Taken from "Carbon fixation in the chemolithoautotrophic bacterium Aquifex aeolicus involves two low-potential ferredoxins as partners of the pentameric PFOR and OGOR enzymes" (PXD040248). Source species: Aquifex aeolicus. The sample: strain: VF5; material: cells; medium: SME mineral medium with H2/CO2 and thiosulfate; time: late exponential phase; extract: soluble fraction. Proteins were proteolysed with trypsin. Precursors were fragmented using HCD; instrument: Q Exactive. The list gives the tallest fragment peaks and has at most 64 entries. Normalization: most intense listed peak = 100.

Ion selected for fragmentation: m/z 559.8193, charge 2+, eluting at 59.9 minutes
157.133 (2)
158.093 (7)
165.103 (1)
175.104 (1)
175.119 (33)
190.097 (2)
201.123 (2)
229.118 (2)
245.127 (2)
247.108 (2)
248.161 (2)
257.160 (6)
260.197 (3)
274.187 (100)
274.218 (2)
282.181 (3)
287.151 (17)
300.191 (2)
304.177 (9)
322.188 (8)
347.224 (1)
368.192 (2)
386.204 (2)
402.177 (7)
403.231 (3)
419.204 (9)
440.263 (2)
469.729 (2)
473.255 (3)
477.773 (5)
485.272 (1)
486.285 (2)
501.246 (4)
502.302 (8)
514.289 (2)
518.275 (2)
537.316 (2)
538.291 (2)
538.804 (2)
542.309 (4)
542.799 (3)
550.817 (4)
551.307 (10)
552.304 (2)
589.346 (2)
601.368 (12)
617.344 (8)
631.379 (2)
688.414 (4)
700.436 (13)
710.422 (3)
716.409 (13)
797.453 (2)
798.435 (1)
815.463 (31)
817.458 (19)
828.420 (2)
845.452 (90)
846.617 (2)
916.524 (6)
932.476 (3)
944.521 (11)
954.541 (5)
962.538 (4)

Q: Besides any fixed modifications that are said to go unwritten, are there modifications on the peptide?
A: None.

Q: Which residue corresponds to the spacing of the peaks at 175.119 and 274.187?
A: The separation is 99.068, consistent with valine (V) at residue mass 99.068.

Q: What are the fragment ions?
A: 175.119 = y1 +R; 274.187 = y2 +V; 403.231 = y3 +E; 502.302 = y4 +V; 601.368 = y5 +V; 700.436 = y6 +V; 815.463 = y7 +D; 486.285 = y8^2 +R; 304.177 = b2 +FR; 419.204 = b3 +D; 518.275 = b4 +V; 617.344 = b5 +V; 716.409 = b6 +V; 845.452 = b7 +E; 944.521 = b8 +V; 158.093 = y1-NH3; 257.160 = y2-NH3; 386.204 = y3-NH3; 485.272 = y4-NH3; 797.453 = y7-H2O; 798.435 = y7-NH3; 954.541 = y8-NH3; 477.773 = y8-NH3^2; 287.151 = b2-NH3; 402.177 = b3-NH3; 501.246 = b4-NH3; 828.420 = b7-NH3; 589.346 = a5; 688.414 = a6; 817.458 = a7; 916.524 = a8; 550.817 = p-H2O^2; 551.307 = p-NH3^2; 201.123 = int. VE-CO; 229.118 = int. VE

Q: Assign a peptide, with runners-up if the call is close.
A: FRDVVVEVR (0.99)

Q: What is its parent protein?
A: 2-oxoglutarate:ferredoxin oxidoreductase (aq_1166, O67228), residues 186 to 194.

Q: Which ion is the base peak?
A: The peak at m/z 274.187 is the ion y2, which here means the last 2 residues (VR), charge 1+.